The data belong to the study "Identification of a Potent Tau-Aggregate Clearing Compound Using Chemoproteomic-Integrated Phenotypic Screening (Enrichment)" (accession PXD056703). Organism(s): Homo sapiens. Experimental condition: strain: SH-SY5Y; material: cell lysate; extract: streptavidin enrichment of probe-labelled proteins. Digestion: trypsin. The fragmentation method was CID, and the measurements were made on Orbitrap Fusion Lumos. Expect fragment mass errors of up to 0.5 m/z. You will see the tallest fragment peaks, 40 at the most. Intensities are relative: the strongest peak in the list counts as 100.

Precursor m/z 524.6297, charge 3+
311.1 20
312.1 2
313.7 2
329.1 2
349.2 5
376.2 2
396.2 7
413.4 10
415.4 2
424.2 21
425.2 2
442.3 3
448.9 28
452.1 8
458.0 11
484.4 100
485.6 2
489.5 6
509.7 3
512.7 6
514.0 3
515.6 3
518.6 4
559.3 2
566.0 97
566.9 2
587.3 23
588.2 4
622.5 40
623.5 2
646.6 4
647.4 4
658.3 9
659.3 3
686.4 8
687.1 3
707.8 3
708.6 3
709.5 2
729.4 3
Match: EAQLYAAQAHLK[TMT6plex], probability 99%
Mods: a TMT 6/10/11-plex tag on K12 | Theoretical neutral mass: 1570.8670 Da | Error: +0.2 ppm | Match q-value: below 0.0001 | Order not fixed by the main ion series: E1-A2, Q8-H10
Explained peaks: 376.2 [y1+ +K[TMT6plex]], 489.5 [y2+ +L], 413.4 [y5++ +QAH], 448.9 [y6++ +A], 484.4 [y7++ +A], 566.0 [y8++ +Y], 622.5 [y9++ +L], 686.4 [y10++ +Q], 458.0 [y10+++], 329.1 [b3+ +EAQ], 442.3 [b4+ +L], 311.1 [b3-H2O+], 424.2 [b4-H2O+], 587.3 [b5-H2O+], 658.3 [b6-H2O+], 425.2 [b4-H2O+ 13C], 659.3 [b6-H2O+ 13C]